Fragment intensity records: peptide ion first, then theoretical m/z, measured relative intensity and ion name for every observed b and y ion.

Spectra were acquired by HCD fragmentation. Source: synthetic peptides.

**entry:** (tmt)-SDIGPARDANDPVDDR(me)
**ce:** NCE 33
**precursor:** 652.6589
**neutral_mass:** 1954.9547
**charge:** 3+
m/e  INTENSITY  label
1186.545  2  y10
1030.444  1  y9
915.417  2  y8
884.421  3  b15^2+
844.380  2  y7
826.908  12  b14^2+
769.394  2  b13^2+
762.874  6  y14^2+
730.337  2  y6
719.860  1  b12^2+
671.333  62  b11^2+
615.310  70  y5
613.820  3  b10^2+
602.335  9  b4
545.313  6  b3
521.280  6  b8^2+
518.257  1  y4
463.766  3  b7^2+
432.229  37  b2
419.188  2  y3
317.202  2  b1
304.162  100  y2
189.135  46  y1

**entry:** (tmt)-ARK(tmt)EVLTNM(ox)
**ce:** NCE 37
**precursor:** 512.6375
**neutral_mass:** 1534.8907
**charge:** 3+
m/e  INTENSITY  label
685.930  90  b8^2+
628.908  60  b7^2+
578.384  67  b6^2+
521.842  40  b5^2+
472.308  57  b4^2+
301.207  8  b1
280.096  17  y2
166.053  100  y1

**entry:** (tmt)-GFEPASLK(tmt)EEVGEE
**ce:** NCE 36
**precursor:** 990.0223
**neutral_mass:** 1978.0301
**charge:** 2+
m/e  INTENSITY  label
1416.742  20  y11
1248.652  7  y9
1161.620  5  y8
1048.536  11  y7
931.509  11  b7
916.496  30  b13^2+
851.974  18  b12^2+
823.464  35  b11^2+
818.425  12  b6
773.930  100  b10^2+
731.393  13  b5
709.408  39  b9^2+
708.875  3  y11^2+
660.355  6  b4
644.887  23  b8^2+
563.303  95  b3
434.260  36  b2
287.192  26  b1
148.060  2  y1

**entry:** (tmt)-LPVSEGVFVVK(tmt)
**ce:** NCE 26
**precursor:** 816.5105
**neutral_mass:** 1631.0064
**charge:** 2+
m/e  INTENSITY  label
1289.767  80  y10
1256.745  11  b10
1192.714  2  y9
1157.677  9  b9
1093.646  10  y8
1058.608  5  b8
1006.613  4  y7
911.540  10  b7
877.571  14  y6
820.549  3  y5
755.450  10  b5
721.481  14  y4
645.387  20  y10^2+
626.407  4  b4
574.413  8  y3
539.375  7  b3
475.344  13  y2
440.307  1  b2
376.276  20  y1
343.254  100  b1

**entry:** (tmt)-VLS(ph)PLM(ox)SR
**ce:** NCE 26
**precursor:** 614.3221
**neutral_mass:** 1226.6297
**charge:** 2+
m/e  INTENSITY  label
966.493  3  b6
899.406  3  y7
819.458  5  b5
786.322  2  y6
619.323  100  y5
609.321  6  b3
442.323  8  b2
409.186  8  y3
329.239  16  b1
262.151  14  y2
175.119  7  y1

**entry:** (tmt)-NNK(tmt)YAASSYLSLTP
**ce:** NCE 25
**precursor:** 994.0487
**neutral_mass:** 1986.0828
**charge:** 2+
m/e  INTENSITY  label
936.517  100  b13^2+
885.993  27  b12^2+
829.451  24  b11^2+
785.935  15  b10^2+
729.393  5  b9^2+
647.861  1  b8^2+
217.118  2  y2

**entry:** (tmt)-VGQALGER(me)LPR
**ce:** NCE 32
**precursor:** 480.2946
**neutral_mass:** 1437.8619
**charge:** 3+
m/e  INTENSITY  label
884.504  14  b7
755.461  8  b6
741.437  3  y6
698.440  10  b5
632.882  24  b10^2+
585.356  100  b4
584.356  17  b9^2+
555.823  45  y10^2+
527.814  20  b8^2+
527.312  5  y9^2+
514.319  55  b3
463.283  5  y8^2+
427.764  3  y7^2+
386.260  12  b2
385.256  19  y3
371.222  4  y6^2+
342.711  3  y5^2+
329.239  13  b1
278.190  40  y4^2+
272.172  21  y2
175.119  29  y1

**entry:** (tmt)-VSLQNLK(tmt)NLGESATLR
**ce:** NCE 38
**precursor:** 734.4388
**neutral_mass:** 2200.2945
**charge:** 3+
m/e  INTENSITY  label
1317.769  6  y10
1014.099  35  b15^2+
960.511  32  y9
957.557  24  b14^2+
937.039  58  y15^2+
907.033  22  b13^2+
893.523  21  y14^2+
884.540  18  b6
871.514  21  b12^2+
846.468  19  y8
836.981  16  y13^2+
827.998  34  b11^2+
772.952  15  y12^2+
771.456  32  b5
763.477  18  b10^2+
733.384  47  y7
715.930  16  y11^2+
678.424  56  b8^2+
676.362  7  y6
659.388  21  y10^2+
657.413  31  b4
621.403  51  b7^2+
547.320  52  y5
529.355  31  b3
460.288  9  y4
416.271  38  b2
389.251  10  y3
329.239  68  b1
288.203  11  y2
175.119  100  y1

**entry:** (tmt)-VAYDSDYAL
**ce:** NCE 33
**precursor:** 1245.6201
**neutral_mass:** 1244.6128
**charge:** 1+
m/e  INTENSITY  label
1114.525  22  b8
1043.488  32  b7
880.425  100  b6
765.398  12  b5
678.366  74  b4
563.339  23  b3
400.276  52  b2
329.239  55  b1

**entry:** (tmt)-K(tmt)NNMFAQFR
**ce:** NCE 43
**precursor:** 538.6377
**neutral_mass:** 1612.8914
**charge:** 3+
m/e  INTENSITY  label
1093.623  2  b5
1027.478  10  y8
913.435  5  y7
815.514  5  b3
799.392  9  y6
668.352  22  y5
646.863  5  b7^2+
587.428  3  b1
582.834  20  b6^2+
547.315  54  b5^2+
521.283  21  y4
473.781  75  b4^2+
450.246  9  y3
408.261  100  b3^2+
351.239  15  b2^2+
322.187  14  y2
294.218  9  b1^2+
175.119  77  y1